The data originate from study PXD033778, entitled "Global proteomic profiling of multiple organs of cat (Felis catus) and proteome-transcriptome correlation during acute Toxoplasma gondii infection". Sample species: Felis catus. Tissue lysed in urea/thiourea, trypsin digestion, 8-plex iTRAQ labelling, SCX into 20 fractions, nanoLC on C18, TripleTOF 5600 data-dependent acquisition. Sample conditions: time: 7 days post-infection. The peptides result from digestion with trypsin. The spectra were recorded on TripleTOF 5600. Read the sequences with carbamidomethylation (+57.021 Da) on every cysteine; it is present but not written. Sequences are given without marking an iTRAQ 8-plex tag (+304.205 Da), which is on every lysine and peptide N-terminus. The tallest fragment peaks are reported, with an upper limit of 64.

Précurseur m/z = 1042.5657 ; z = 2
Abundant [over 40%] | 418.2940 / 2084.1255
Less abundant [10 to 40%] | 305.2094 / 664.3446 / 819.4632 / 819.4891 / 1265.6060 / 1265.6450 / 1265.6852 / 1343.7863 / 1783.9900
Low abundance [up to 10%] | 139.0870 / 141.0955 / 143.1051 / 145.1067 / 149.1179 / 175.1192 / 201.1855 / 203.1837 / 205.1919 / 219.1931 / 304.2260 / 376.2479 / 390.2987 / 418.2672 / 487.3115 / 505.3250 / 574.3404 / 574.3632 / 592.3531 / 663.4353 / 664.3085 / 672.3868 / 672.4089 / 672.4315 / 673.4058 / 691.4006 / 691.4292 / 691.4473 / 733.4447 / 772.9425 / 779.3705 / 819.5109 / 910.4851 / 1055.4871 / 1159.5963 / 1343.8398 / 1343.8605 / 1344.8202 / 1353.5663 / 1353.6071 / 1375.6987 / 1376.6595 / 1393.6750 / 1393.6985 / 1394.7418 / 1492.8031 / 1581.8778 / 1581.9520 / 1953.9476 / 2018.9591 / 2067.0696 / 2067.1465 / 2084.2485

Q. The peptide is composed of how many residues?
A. Its length is 16 residues.

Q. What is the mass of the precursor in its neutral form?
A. It comes to 2083.117 Da, via (m/z − 1.00728) × 2.

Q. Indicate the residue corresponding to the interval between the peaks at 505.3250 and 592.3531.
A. The match is serine (S): gap 87.0281, residue mass 87.0320.

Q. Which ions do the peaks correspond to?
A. 175.1192 = y1, 664.3446 = y6, 779.3705 = y7, 1265.6450 = y11, 1393.6985 = y12, 1492.8031 = y13, 418.2940 = b1, 505.3250 = b2, 592.3531 = b3, 691.4292 = b4, 819.4891 = b5, 1375.6987 = y12-H2O, 1376.6595 = y12-NH3, 487.3115 = b2-H2O, 574.3404 = b3-H2O, 673.4058 = b4-H2O, 390.2987 = a1, 663.4353 = a4, 2084.1255 = p

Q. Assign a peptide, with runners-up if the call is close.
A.
- ISSVQPIYLDSFTGPR | 99%

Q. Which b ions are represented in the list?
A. b1, b2, b3, b4 and b5.

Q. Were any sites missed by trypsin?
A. Count: 0.